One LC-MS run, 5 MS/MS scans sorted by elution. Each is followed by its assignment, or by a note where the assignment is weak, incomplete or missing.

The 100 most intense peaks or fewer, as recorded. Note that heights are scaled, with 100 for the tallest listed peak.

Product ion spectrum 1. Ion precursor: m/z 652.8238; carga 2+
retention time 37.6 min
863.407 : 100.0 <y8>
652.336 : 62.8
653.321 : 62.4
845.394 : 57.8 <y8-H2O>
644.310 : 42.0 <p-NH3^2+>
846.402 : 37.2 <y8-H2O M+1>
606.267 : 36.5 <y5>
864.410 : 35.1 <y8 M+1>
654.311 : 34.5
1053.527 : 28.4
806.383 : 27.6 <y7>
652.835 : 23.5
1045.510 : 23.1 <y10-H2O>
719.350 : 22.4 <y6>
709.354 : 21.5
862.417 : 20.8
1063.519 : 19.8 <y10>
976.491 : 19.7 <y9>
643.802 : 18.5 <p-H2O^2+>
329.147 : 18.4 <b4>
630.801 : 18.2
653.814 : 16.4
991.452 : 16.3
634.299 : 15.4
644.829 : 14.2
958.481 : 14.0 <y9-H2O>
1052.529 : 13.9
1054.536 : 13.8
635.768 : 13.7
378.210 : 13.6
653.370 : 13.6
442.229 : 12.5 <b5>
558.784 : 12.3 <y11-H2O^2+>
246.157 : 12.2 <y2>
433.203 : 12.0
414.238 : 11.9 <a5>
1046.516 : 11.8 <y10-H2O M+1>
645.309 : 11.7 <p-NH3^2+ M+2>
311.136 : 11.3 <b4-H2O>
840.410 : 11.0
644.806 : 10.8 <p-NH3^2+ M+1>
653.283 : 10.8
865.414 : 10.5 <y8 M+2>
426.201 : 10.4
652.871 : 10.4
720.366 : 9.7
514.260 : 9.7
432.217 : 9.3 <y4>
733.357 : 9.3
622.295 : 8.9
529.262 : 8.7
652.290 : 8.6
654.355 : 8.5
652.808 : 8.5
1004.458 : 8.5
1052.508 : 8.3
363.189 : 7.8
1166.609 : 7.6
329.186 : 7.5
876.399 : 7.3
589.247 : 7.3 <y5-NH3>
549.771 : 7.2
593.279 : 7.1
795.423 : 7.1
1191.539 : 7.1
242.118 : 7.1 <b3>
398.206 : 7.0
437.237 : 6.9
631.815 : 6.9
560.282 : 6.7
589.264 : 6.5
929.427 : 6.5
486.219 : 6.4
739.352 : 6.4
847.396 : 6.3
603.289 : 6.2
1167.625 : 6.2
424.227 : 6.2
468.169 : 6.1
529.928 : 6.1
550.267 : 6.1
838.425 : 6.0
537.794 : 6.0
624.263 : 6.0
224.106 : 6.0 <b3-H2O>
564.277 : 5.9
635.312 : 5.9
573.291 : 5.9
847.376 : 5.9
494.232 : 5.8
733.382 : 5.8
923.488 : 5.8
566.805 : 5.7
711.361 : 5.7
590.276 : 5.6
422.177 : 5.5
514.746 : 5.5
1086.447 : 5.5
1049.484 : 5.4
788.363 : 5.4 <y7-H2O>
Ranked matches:
1) T[Dehydrated]SASIGSLC[Propionamide]ADAR: 45%
2) TS[Dehydrated]ASIGSLC[Propionamide]ADAR: 30%
3) TSAS[Dehydrated]IGSLC[Propionamide]ADAR: 15%
Same sequence; the site is what is uncertain.

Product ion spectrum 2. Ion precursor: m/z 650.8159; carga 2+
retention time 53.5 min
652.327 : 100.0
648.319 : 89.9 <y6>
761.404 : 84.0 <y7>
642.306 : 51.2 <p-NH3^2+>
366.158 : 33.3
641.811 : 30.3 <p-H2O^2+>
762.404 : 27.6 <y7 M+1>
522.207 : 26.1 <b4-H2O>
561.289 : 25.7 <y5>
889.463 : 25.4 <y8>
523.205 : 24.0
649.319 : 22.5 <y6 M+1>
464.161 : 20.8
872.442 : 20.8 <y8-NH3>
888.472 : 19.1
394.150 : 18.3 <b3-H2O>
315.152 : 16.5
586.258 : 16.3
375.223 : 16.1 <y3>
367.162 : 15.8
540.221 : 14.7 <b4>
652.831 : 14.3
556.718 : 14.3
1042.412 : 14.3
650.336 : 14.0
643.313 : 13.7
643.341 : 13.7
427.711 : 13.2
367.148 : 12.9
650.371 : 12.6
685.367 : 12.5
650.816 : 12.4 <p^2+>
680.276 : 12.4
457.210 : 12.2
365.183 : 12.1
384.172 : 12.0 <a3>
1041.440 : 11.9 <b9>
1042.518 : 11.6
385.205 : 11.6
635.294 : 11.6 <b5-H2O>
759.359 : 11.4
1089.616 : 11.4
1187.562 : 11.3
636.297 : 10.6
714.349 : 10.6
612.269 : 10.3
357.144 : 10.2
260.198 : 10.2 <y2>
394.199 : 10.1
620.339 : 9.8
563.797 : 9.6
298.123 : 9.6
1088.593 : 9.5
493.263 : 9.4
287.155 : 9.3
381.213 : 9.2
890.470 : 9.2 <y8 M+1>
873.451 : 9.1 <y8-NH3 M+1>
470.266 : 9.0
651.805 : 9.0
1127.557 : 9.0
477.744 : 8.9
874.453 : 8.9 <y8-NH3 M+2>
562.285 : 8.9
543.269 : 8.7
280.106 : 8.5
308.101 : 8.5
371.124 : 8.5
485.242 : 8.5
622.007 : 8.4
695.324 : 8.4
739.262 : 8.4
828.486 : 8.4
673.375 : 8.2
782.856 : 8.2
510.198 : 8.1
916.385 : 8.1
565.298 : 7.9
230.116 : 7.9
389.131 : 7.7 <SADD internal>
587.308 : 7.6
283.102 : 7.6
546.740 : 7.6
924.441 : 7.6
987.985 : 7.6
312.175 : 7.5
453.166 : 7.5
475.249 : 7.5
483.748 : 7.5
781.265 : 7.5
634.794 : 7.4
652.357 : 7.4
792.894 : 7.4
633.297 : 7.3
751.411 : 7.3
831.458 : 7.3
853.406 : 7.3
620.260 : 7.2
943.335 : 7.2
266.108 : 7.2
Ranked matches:
1) N[Ammonia-loss]QWQLSADDLK: 45%
2) NQ[Ammonia-loss]WQLSADDLK: 30%
Same sequence; the site is what is uncertain.

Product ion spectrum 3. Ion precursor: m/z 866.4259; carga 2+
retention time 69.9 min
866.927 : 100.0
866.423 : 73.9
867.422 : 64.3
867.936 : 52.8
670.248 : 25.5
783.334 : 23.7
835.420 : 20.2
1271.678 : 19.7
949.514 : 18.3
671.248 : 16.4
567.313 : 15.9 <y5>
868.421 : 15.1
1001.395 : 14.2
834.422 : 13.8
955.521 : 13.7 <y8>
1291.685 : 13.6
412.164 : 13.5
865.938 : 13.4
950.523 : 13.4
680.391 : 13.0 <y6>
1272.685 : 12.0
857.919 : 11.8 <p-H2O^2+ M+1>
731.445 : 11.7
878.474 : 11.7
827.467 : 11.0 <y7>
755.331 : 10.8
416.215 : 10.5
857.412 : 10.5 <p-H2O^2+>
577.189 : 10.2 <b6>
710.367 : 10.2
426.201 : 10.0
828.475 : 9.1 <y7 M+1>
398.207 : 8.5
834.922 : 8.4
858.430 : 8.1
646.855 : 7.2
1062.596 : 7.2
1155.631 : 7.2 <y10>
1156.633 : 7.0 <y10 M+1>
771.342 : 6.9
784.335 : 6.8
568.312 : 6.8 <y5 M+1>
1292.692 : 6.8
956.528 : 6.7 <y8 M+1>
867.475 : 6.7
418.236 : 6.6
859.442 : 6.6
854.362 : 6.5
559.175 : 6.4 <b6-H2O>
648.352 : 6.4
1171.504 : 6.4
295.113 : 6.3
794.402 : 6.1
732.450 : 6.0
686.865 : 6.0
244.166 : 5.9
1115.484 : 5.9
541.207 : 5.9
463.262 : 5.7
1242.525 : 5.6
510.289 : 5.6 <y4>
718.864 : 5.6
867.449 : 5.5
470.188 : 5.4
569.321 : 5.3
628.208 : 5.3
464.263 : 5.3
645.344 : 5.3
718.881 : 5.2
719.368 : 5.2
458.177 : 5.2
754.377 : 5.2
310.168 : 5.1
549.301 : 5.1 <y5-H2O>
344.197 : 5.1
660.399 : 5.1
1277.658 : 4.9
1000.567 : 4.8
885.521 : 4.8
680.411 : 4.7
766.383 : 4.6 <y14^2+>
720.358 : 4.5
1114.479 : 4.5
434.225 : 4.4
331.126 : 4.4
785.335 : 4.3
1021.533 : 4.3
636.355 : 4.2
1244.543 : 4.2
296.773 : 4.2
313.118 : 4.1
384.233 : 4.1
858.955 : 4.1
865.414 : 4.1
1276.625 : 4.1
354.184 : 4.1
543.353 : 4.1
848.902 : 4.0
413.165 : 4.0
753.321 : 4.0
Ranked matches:
1) EAGGN[Deamidated]M[Oxidation]SIQFLGTVYK: 60%
2) EAGGNM[Oxidation]SIQFLGTVYK as its M+1 isotope: 25%
The extra dalton could be deamidation or an isotope peak.

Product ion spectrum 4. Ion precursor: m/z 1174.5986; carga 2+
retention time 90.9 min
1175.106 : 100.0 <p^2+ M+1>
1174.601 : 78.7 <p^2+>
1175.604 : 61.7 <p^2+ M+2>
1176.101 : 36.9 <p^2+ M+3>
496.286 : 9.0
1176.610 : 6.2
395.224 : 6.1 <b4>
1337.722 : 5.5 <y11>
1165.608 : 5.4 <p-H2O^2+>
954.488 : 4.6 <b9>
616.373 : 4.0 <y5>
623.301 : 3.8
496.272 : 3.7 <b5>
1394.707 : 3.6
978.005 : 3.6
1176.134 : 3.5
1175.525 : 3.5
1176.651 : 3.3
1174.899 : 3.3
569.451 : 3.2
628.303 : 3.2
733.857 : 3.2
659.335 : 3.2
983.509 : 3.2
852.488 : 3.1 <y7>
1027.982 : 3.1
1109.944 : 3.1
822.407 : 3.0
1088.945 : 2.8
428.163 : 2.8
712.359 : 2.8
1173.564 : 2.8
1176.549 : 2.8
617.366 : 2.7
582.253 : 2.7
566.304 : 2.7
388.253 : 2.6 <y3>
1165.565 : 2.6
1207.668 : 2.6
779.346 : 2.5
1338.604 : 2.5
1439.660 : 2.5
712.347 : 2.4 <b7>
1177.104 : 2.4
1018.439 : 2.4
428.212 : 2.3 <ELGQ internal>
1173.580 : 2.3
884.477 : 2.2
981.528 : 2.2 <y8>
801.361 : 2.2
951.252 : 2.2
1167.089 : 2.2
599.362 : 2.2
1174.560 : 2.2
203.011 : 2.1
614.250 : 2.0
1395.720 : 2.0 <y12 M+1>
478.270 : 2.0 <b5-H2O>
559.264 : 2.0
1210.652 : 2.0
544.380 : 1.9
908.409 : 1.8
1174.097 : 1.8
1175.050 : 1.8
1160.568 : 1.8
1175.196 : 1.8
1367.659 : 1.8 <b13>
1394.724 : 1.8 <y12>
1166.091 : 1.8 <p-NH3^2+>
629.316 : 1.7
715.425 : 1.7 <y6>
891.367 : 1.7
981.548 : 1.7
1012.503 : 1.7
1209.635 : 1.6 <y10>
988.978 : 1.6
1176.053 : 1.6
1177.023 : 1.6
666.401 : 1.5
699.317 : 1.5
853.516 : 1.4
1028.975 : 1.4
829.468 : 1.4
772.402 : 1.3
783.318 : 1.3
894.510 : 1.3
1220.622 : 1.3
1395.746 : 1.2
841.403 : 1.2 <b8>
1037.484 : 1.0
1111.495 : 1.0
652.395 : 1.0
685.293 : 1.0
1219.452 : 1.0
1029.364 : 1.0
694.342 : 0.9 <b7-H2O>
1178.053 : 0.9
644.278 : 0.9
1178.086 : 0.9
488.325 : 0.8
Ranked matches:
1) [Glu->pyro-Glu]-EAIVTSEELGQDLEHVEVLQK: 75%

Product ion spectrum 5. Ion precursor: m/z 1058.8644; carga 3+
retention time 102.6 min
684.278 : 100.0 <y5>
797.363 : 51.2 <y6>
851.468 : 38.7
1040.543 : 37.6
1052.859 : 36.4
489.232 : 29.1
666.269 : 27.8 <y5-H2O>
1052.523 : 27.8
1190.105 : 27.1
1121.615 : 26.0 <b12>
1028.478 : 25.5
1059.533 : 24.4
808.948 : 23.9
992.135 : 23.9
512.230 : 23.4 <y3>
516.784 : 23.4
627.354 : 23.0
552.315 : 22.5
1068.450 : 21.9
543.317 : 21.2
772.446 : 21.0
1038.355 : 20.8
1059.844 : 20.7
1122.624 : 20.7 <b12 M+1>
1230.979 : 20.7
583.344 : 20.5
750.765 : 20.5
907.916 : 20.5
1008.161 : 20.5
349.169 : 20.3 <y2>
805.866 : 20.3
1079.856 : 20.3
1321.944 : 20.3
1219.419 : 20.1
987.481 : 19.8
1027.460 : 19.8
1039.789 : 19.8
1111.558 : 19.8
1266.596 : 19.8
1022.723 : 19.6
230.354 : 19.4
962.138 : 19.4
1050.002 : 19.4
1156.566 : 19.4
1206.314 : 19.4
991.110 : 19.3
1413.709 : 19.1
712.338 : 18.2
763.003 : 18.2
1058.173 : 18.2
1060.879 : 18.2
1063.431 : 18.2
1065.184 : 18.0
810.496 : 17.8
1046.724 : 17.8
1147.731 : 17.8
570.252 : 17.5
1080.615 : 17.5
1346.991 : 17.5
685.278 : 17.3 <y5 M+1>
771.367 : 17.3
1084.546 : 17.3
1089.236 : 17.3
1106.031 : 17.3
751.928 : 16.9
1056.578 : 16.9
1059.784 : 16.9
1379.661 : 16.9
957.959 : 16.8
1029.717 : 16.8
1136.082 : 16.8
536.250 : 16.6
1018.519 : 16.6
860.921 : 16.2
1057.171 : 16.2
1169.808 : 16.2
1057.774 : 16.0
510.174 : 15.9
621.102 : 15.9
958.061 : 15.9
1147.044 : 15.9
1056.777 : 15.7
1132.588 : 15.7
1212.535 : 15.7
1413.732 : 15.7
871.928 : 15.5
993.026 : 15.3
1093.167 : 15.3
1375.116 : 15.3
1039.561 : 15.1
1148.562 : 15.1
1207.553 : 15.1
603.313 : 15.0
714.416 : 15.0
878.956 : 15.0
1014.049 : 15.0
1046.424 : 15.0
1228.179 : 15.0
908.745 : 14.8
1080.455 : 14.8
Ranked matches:
1) IAGAPEPLTVTAPSLTIAEN[Deamidated]MADLIDGYC[Propionamide]R: 40%
2) IAGAPEPLTVTAPSLTIAENMADLIDGYC[Propionamide]R as its M+1 isotope: 15%
The extra dalton could be deamidation or an isotope peak.

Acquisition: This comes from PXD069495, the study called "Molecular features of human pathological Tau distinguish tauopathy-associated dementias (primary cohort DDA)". Source species: Homo sapiens. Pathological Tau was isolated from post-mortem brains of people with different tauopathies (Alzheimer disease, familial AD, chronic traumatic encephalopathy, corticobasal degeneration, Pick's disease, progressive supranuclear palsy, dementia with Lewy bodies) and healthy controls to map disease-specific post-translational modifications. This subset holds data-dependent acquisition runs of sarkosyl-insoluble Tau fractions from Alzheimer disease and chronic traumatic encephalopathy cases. Sample conditions: material: cerebral cortex; clinical group: chronic traumatic encephalopathy; extract: sarkosyl-insoluble fraction. The protein sample was treated with trypsin for digestion. Spectrometer: timsTOF Pro.